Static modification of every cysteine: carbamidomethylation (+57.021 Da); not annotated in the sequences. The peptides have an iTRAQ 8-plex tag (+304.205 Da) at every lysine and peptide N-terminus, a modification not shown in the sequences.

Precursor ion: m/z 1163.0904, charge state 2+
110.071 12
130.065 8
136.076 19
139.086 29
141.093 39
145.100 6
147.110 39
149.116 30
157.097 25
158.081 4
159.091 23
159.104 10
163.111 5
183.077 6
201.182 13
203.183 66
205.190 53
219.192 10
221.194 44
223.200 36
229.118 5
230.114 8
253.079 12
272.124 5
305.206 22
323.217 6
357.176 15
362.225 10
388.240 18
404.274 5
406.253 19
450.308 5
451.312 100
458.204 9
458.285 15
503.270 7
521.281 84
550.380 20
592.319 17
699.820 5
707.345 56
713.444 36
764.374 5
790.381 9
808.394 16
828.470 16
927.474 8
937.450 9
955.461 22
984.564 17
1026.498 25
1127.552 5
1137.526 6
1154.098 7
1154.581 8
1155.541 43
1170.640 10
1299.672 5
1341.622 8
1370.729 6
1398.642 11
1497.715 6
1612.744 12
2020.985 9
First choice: TDADTFAEWGVDYVK
Reliability: 0.99
Lower-ranked matches: none found
Mods: only the fixed ones
Elemental formula: C92[13C]14H157N23[15N]2O33
Precursor mass error: -5.3 ppm
Intensity explained: 54%
Cleavages seen: 14 of 14
Protein: Alpha-galactosidase (C7M84_008819, A0A3R7M4M2)
Protein positions: 251-265
Observed mass: 2324.166 Da
Residues whose order the peaks leave open: none
What each peak is: 136.076 is immonium Y, 157.097 is int(GV), 159.091 is immonium W, 272.124 is int(GVD), 406.253 is b1, 451.312 is y1, 458.204 is int(WGVD), 503.270 is b2-18, 521.281 is b2, 550.380 is y2, 592.319 is b3, 707.345 is b4, 713.444 is y3, 790.381 is b5-18, 808.394 is b5, 828.470 is y4, 937.450 is b6-18, 955.461 is b6, 984.564 is y6, 1026.498 is b7, 1127.552 is a8, 1137.526 is b8-18, 1154.098 is prec-18^2+, 1154.581 is prec-17^2+, 1155.541 is b8, 1170.640 is y7, 1299.672 is y8, 1341.622 is b9, 1370.729 is y9, 1398.642 is b10, 1497.715 is b11, 1612.744 is b12

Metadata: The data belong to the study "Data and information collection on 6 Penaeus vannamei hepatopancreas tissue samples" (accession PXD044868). The sample was obtained from Penaeus vannamei. The sample: material: hepatopancreas; treatment: white spot syndrome virus infection; time: 12 h post infection. Proteins were subjected to digestion with trypsin. MS instrument: Q Exactive HF.